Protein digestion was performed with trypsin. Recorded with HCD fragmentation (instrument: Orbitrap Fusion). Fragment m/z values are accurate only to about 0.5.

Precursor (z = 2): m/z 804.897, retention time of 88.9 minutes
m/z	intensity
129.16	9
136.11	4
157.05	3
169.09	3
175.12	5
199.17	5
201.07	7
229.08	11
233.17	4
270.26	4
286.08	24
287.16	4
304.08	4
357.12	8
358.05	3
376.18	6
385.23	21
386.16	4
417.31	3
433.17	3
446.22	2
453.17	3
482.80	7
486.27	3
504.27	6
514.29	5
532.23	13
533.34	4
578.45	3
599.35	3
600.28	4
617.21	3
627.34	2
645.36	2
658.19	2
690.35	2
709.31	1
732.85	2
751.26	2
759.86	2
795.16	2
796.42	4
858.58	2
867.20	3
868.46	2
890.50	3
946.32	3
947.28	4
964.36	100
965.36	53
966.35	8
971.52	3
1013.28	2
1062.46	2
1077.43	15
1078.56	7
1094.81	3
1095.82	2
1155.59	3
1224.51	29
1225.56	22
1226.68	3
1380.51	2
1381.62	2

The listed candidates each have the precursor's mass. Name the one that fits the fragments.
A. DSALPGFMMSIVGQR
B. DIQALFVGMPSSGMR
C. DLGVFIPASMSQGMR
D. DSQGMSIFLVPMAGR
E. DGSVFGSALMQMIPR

Option: C; peptide: DLGVFIPASMSQGMR.

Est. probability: 99%
Fragment matches: 964.36 = y_9, 965.36 = y_9 iso1, 1224.51 = y_11, 286.08 = b_3, 1225.56 = y_11 iso1, 385.23 = b_4, 1077.43 = y_10, 532.23 = b_5, 229.08 = b_2, 357.12 = a_4, 1078.56 = y_10 iso1, 201.07 = a_2, 482.80 = y_9++, 504.27 = a_5, 514.29 = b_5-H2O, 175.12 = y_1, 947.28 = y_9-NH3, 386.16 = b_4 iso1, 533.34 = b_5 iso1, 946.32 = y_9-H2O, 157.05 = y_1-H2O, 627.34 = b_6-H2O, 645.36 = b_6, 709.31 = y_6